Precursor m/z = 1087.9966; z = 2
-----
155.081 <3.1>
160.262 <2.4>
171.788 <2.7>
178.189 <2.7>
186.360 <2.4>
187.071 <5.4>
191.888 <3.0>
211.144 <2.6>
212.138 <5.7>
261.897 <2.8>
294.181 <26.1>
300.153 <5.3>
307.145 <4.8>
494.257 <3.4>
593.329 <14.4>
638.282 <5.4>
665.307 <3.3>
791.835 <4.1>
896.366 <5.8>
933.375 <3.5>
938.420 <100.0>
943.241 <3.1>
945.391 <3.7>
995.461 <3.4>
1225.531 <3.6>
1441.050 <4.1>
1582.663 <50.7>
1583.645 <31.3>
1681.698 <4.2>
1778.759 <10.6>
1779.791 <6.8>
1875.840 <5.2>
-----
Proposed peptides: {"GELPPVPMEETVEETTEC(cam)K": "high"}
PTMs: carbamidomethylation on C18
Elemental formula: C91H147N21O36S2
Theoretical neutral mass: 2173.9759 Da
Precursor error: +1.3 ppm
Bonds covered: 9 of 18
Species: Aquifex aeolicus
Residues the ladder does not order: G1-E2, P7-E9, E10-V12, T15-E17, C18-K19
Peaks accounted for:
-----
155.081 <3.1> = unknown
160.262 <2.4> = unknown
171.788 <2.7> = unknown
178.189 <2.7> = unknown
186.360 <2.4> = unknown
187.071 <5.4> = b(2)
191.888 <3.0> = unknown
211.144 <2.6> = int(LP)
212.138 <5.7> = unknown
261.897 <2.8> = unknown
294.181 <26.1> = int(PPV)
300.153 <5.3> = b(3)
307.145 <4.8> = y(2)
494.257 <3.4> = b(5)
593.329 <14.4> = b(6)
638.282 <5.4> = y(5)
665.307 <3.3> = unknown
791.835 <4.1> = y(13)^2
896.366 <5.8> = y(7)
933.375 <3.5> = unknown
938.420 <100.0> = y(16)^2
943.241 <3.1> = unknown
945.391 <3.7> = unknown
995.461 <3.4> = unknown
1225.531 <3.6> = y(10)
1441.050 <4.1> = unknown
1582.663 <50.7> = y(13)
1583.645 <31.3> = unknown
1681.698 <4.2> = y(14)
1778.759 <10.6> = y(15)
1779.791 <6.8> = unknown
1875.840 <5.2> = y(16)
-----

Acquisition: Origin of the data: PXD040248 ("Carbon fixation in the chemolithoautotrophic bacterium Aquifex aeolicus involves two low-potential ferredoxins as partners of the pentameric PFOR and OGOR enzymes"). Biological source: Aquifex aeolicus. Recorded for this sample: strain: VF5; material: cells; medium: SME mineral medium with thiosulfate under H2/CO2; time: late exponential phase; extract: total protein extract (5% SDS), S-Trap digestion. Proteins were cut into peptides with trypsin. The instrument in this experiment was Q Exactive; ions were fragmented by HCD.